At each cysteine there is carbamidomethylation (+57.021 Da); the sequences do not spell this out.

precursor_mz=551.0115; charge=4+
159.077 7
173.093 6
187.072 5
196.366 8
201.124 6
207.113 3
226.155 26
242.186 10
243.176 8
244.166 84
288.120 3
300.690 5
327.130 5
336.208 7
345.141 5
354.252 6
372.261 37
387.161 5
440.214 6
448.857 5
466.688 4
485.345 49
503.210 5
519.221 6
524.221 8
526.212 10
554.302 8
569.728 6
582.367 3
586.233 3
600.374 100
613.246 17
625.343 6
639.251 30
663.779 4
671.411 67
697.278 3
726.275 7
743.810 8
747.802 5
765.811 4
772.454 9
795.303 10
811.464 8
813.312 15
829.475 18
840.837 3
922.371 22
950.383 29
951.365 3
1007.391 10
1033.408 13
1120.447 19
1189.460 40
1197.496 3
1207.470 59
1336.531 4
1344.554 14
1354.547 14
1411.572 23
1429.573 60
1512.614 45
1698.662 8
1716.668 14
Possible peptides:
1. DDRHDSSHTSSFGTADIKPK (99%)
Chemical formula: C91H141N29O35
Calculated mass: 2200.0145 Da
Precursor error: +1.1 ppm
Backbone bonds with an ion: 16 of 19
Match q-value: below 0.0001
Source protein: Uncharacterized protein (SMACR_05340, A0A8S8ZSR6)
Position in protein: 179-198
Protein's organism: Sordaria macrospora
Cleavage: one end was not made by the enzyme
Stretches of unproven order: D1-R3, P19-K20
Annotation:
  244.166 y2+
  372.261 y3+
  485.345 y4+
  243.176 y4++
  600.374 y5+
  300.690 y5++
  671.411 y6+
  336.208 y6++
  772.454 y7+
  829.475 y8+
  387.161 b3+
  524.221 b4+
  639.251 b5+
  726.275 b6+
  813.312 b7+
  950.383 b8+
  526.212 b9++
  569.728 b10++
  613.246 b11++
  1429.573 b13+
  765.811 b14++
  1716.668 b16+
  226.155 y2-H2O+
  354.252 y3-H2O+
  582.367 y5-H2O+
  811.464 y8-H2O+
  795.303 b7-H2O+
  466.688 b8-H2O++
  1033.408 b9-H2O+
  1120.447 b10-H2O+
  1207.470 b11-H2O+
  1354.547 b12-H2O+
  1411.572 b13-H2O+
  1512.614 b14-H2O+
  1698.662 b16-H2O+
  922.371 a8+
  159.077 int GT
  173.093 int TA
  187.072 int AD
  242.186 int IK
  288.120 int TAD
  345.141 int GTAD

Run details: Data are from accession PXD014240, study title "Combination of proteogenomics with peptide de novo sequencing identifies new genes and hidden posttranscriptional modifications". Taxon: Sordaria macrospora. The digestion used trypsin.